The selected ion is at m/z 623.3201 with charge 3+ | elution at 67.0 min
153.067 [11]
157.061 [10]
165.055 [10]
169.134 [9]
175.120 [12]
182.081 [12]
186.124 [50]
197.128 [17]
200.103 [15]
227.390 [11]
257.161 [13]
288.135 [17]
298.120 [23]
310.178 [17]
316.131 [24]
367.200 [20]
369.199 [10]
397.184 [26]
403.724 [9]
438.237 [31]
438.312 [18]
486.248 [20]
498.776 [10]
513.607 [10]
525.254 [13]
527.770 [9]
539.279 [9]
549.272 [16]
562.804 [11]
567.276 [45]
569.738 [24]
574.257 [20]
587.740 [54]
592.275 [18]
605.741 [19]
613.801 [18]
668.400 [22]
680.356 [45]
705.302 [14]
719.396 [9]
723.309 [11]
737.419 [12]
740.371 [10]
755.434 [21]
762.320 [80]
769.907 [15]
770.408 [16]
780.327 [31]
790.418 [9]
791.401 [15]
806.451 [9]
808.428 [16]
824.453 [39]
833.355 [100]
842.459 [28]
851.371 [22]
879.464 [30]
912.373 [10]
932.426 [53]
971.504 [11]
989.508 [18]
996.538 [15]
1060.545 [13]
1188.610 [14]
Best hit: KPVITESSM(+15.99)AQLEAGKY
Estimated confidence: near certain
Modifications: oxidation on M9
Chemical formula: C81H134N20O28S
Precursor mass error: -0.7 ppm
Backbone bonds with an ion: 12 of 16
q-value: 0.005
Measured neutral mass: 1866.938 Da
Fragment annotation: 182.081: y1 | 310.178: y2 | 367.200: y3 | 438.237: y4 | 567.276: y5 | 680.356: y6 | 808.428: y7 | 879.464: y8 | 438.312: b4 | 668.400: b6 | 755.434: b7 | 842.459: b8 | 989.508: b9 | 1060.545: b10 | 1188.610: b11 | 549.272: y5-H2O | 790.418: y7-H2O | 791.401: y7-NH3 | 592.275: y11-NH3²⁺ | 737.419: b7-H2O | 824.453: b8-H2O | 971.504: b9-H2O | 486.248: b9-H2O²⁺ | 996.538: b10-CH4SO | 257.161: internal AGK

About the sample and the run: Sample species: Streptococcus pneumoniae D39. The study examines how the conserved streptococcal S protein (Ess) coordinates cell wall repair and modification in Streptococcus pneumoniae. Proteins interacting with the S protein were identified by GFP-Trap pull-down of a GFP-Ess fusion strain compared with a strain expressing GFP alone as a negative control, followed by LC-MS/MS. Sample conditions: strain: D39; material: cell lysate; medium: C+Y medium; time: exponential phase (OD600 0.2); extract: GFP-Trap pull-down. Cleavage enzyme: trypsin. Measurements were performed with Orbitrap Exploris 480 as the instrument.